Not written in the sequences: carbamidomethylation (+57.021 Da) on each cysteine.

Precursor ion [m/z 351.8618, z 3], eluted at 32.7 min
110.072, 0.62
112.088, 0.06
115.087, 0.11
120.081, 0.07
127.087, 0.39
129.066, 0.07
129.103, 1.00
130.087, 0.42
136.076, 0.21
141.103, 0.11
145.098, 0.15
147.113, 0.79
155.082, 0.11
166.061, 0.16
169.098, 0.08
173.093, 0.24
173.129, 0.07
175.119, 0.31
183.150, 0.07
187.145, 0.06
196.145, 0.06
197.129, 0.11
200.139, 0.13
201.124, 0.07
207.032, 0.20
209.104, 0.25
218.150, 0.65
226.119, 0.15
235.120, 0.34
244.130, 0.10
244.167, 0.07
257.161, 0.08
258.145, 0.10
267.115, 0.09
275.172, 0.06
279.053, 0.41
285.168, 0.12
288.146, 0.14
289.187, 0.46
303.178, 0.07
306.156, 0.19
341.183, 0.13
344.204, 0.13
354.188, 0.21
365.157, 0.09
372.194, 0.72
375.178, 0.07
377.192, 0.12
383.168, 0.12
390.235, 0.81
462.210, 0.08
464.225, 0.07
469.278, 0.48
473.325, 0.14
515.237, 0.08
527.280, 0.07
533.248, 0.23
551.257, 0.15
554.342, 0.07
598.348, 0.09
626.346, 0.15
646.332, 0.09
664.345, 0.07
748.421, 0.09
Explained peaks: y1 +K at 147.113 | y2 +A at 218.150 | y3 +A at 289.187 | y3 2+ at 145.098 | y4 +T at 390.235 | y8 at 748.421 | b2 +AP at 169.098 | b3 +H at 306.156 | b4 +A at 377.192 | b5 +S at 464.225 | b6 +S at 551.257 | b7 +L at 664.345 | y1-H2O at 129.103 | y1-NH3 at 130.087 | y2-H2O at 200.139 | y2-NH3 at 201.124 | b3-H2O at 288.146 | b6-H2O at 533.248 | b7-H2O at 646.332 | a2 at 141.103 | int(TA-H2O) at 155.082 | int(TA) at 173.093 | int(HA) at 209.104 | int(TAA-H2O) at 226.119 | int(PH) at 235.120 | int(TAA) at 244.130 | int(HASS) at 383.168 | Imm-H at 110.072
Leading candidate: APHASSLTAAK (0.99)
PTMs: none; Chemical formula: C45H76N14O15; Precursor error: +2.0 ppm; Intensity explained: 58%; Protein: Trinucleotide repeat-containing gene 18 protein (TNRC18, O15417); Position in protein: 2076-2086; Species: Homo sapiens; Order taken from the database: A1-P2

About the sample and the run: Sample: Homo sapiens. Proteins were cut into peptides with trypsin. MS2 fragmentation method: HCD.